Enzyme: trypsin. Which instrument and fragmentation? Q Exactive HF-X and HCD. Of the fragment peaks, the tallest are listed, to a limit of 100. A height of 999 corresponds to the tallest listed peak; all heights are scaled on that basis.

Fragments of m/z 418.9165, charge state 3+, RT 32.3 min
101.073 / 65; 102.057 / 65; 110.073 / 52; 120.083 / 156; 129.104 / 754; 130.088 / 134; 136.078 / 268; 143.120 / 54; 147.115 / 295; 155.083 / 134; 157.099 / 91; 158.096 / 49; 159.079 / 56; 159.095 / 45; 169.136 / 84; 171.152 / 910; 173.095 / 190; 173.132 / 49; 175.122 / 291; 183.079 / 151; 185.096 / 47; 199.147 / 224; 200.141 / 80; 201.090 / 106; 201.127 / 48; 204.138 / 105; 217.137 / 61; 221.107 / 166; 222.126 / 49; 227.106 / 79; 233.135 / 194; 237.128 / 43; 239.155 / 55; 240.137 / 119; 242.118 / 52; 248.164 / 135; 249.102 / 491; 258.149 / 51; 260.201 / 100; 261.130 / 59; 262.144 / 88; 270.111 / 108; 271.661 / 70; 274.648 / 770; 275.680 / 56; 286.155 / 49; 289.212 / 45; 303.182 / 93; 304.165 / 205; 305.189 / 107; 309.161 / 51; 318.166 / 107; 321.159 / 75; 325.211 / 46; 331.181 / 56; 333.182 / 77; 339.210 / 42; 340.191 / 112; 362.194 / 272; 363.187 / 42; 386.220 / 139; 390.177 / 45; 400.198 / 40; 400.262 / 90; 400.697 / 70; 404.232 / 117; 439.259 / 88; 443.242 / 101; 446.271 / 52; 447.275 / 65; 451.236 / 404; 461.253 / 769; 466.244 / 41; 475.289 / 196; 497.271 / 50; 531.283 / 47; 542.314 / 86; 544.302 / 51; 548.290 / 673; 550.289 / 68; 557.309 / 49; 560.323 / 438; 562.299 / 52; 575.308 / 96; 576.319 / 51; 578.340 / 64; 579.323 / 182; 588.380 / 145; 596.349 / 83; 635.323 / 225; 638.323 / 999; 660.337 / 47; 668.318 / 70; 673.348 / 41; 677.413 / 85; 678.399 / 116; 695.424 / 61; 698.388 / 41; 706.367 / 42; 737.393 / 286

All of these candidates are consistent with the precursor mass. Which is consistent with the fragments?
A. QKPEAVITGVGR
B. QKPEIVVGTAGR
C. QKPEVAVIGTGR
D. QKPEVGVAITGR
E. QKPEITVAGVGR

Choose B, QKPEIVVGTAGR. Matched b and y ions per candidate: 1 for A, 6 for B, 2 for C, 3 for D and 2 for E.

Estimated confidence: 99%
Peak annotations: 101.073 = a1 | 102.057 = Imm-E | 120.083 = b2-H2O++ | 158.096 = y1-NH3 | 175.122 = y1 | 222.126 = y5-H2O++ | 239.155 = b2-H2O | 240.137 = b2-NH3 | 271.661 = y6-H2O++ | 286.155 = y3-NH3 | 303.182 = y3 | 339.210 = b6-H2O++ | 386.220 = y4-H2O | 404.232 = y4 | 443.242 = y5-H2O | 461.253 = y5 | 542.314 = y6-H2O | 560.323 = y6 | 578.340 = b5-H2O | 579.323 = b5-NH3 | 596.349 = b5 | 677.413 = b6-H2O | 695.424 = b6